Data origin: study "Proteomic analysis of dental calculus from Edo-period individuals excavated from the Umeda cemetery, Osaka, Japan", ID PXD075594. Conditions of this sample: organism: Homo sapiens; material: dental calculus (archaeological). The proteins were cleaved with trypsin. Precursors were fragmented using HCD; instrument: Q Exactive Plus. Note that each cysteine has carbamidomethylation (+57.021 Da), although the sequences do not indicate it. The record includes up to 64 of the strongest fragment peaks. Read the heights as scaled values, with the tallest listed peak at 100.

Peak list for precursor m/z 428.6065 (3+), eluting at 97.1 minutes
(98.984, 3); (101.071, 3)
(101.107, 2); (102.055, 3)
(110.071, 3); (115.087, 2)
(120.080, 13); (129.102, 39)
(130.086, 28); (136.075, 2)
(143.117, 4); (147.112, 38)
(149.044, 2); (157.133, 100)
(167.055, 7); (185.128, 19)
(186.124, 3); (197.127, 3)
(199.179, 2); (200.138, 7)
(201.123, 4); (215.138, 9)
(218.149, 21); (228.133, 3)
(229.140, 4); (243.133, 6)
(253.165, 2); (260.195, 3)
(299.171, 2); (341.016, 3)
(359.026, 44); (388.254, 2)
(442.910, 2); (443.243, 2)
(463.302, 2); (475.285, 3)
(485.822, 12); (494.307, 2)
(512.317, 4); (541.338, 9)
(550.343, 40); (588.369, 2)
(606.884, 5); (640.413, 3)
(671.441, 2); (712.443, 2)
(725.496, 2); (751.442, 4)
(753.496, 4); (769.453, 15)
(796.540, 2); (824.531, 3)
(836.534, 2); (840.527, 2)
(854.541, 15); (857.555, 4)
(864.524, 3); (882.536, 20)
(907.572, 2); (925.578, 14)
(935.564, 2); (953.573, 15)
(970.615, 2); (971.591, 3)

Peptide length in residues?
Peptide length = 12 residues.

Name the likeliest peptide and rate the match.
{"AIELLRISGLAK": 0.99}

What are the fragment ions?
| m/z | ion |
|---|---|
| 101.107 | Imm-K |
| 102.055 | Imm-E |
| 129.102 | y1-H2O |
| 130.086 | y1-NH3 |
| 147.112 | y1 |
| 157.133 | a2 |
| 185.128 | b2 |
| 200.138 | y2-H2O |
| 201.123 | y2-NH3 |
| 215.138 | int IE-CO |
| 218.149 | y2 |
| 229.140 | y5-H2O 2+ |
| 243.133 | int IE |
| 388.254 | y4 |
| 475.285 | y5 |
| 485.822 | y9 2+ |
| 512.317 | int ELLR |
| 541.338 | y10-H2O 2+ |
| 550.343 | y10 2+ |
| 588.369 | y6 |
| 606.884 | y11 2+ |
| 840.527 | y8-NH3 |
| 857.555 | y8 |
| 925.578 | a9 |
| 935.564 | b9-H2O |
| 953.573 | b9 |

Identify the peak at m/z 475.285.
mz=475.285; ion=y5; description=the last 5 residues (SGLAK), charge 1+

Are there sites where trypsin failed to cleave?
Yes, 1: after R6.

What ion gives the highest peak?
m/z: 157.133 | Ion: a2 | Description: the first 2 residues (AI), charge 1+, minus CO